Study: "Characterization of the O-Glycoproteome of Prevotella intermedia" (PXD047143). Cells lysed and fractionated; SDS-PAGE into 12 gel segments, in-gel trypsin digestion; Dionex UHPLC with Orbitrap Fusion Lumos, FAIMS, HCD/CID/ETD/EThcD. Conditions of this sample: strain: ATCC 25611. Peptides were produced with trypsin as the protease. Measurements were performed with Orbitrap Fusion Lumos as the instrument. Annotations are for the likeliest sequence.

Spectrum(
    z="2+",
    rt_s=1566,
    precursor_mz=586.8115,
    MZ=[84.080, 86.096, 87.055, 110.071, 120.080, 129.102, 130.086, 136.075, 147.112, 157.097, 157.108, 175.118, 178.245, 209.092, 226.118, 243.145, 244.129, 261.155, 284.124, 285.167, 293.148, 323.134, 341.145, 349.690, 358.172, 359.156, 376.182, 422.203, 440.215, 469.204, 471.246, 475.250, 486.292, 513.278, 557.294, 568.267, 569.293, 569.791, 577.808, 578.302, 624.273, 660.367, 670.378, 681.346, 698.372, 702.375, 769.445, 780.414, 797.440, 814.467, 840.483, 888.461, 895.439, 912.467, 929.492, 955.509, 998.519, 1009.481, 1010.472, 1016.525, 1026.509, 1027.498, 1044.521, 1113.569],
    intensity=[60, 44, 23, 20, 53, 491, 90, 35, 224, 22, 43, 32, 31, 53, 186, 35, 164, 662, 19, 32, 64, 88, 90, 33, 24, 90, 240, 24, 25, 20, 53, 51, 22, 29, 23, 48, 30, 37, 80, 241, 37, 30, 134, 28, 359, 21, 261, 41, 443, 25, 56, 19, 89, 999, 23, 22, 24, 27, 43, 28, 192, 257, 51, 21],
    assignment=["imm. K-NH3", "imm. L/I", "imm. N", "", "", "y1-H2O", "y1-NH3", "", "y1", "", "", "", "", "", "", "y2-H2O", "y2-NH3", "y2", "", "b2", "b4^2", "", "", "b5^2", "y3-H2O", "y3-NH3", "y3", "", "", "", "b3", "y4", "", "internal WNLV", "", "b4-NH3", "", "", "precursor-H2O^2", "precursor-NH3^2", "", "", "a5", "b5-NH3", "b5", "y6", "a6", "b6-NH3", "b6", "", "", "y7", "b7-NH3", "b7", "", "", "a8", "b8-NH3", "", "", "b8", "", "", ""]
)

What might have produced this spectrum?
RQWNLVDNK (prob. 0.99)

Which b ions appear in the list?
b2, b3, b4, b5, b6, b7 and b8.